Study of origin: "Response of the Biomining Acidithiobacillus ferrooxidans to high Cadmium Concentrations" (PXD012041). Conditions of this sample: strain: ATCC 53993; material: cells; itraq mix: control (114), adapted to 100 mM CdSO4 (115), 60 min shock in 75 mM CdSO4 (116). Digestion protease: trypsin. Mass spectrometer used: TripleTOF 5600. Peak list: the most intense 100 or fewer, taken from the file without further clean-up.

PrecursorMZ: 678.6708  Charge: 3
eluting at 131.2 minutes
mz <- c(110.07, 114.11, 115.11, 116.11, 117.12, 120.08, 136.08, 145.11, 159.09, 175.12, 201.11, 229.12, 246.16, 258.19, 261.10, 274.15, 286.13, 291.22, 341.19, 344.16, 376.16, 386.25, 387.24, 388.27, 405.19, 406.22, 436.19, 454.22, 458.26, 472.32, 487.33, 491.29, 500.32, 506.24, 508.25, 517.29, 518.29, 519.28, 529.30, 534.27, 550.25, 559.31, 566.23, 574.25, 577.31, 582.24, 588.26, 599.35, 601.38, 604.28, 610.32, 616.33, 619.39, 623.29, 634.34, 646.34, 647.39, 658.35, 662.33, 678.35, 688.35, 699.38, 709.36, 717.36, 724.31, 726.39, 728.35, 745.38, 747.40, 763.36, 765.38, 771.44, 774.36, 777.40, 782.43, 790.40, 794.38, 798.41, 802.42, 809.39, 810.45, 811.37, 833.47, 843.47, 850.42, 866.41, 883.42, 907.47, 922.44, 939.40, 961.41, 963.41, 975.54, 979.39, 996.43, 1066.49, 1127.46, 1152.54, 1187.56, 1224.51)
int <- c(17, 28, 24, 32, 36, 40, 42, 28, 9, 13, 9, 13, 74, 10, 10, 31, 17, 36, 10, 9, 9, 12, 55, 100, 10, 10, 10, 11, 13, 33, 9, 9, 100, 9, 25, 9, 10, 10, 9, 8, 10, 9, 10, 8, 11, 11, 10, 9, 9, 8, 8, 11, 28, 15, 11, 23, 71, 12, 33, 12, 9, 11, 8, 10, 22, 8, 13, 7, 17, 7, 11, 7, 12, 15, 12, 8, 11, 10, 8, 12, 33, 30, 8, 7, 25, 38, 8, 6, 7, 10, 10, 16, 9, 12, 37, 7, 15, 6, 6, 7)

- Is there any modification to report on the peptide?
  Yes. What should be reported: an iTRAQ 4-plex tag on the N-terminus.

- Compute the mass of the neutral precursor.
  Multiplying (m/z − 1.00728) by 3 gives a neutral mass of 2032.991 Da.

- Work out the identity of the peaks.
  y1 +R = 175.12 | y2 +A = 246.16 | y4 +FD = 508.25 | y5 +D = 623.29 | y7 +ST = 811.37 | y8 +Q = 939.40 | y9 +G = 996.43 | y10 +M = 1127.46 | y11 +P = 1224.51 | b1 +(+144.10)-E = 274.15 | b2 +L = 387.24 | b3 +L = 500.32 | b4 +F = 647.39 | b5 +Y = 810.45 | y3-NH3 = 344.16 | y9-NH3 = 979.39 | a3 = 472.32 | a4 = 619.39 | Imm-F = 120.08 | Imm-Y = 136.08 | tag ion = 145.11 | reporter = 114.11 | reporter = 115.11 | reporter = 116.11 | reporter = 117.12

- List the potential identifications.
  (+144.10)-ELLFYPMGQSTDFDAR (0.90)

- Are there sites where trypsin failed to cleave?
  No.

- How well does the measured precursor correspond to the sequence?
  The deviation from the calculated m/z of 678.6635 is +10.8 ppm.

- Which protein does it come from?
  Xaa-Pro aminopeptidase (A4H96_08455, A0A179BH84), residues 127 to 142; it is shared, with other genes numbering 1.